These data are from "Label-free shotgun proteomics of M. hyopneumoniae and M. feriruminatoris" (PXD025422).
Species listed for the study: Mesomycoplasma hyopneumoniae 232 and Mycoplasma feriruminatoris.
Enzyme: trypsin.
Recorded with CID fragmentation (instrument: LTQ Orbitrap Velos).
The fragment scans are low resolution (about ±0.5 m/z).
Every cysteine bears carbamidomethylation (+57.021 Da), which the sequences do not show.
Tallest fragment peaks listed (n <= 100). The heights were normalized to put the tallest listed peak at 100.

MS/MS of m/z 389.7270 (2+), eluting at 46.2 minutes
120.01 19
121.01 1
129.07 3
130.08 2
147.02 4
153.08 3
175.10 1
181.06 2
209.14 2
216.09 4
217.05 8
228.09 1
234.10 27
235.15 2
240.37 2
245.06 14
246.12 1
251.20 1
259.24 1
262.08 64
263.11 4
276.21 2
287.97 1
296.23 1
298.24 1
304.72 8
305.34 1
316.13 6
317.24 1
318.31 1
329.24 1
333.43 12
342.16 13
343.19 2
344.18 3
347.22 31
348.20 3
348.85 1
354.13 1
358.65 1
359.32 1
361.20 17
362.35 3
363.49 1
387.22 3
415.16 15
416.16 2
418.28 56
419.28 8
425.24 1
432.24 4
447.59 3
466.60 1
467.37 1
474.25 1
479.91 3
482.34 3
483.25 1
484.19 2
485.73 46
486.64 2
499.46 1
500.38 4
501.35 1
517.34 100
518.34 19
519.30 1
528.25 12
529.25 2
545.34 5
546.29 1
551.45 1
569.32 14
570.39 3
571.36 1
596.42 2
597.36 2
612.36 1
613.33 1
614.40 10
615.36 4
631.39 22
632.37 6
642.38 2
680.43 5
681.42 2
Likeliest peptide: FNVAISK
Confidence: 0.99
Could also be: none close
Monoisotopic mass: 777.4385 Da
Error: +1.2 ppm
Bond coverage: 6 of 6
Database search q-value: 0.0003
Protein's organism: Mesomycoplasma hyopneumoniae
Precursor neutral mass: 777.439 Da
Fragment annotation: y1-H2O 129.07, y1 147.02, y2-H2O 216.09, a2 or y2 234.10, b2-NH3 245.06, b2 262.08, b3-NH3 344.18, y3 347.22, b3 361.20, b3 13C 362.35, b4-NH3 415.16, b4-NH3 13C 416.16, y4 418.28, y4 13C 419.28, b4 432.24, y5-NH3 500.38, y5-NH3 13C 501.35, y5 517.34, y5 13C 518.34, b5-NH3 528.25, b5-NH3 13C 529.25, b5 545.34, b5 13C 546.29, y6-NH3 or b6-H2O 614.40, y6 631.39, b6 632.37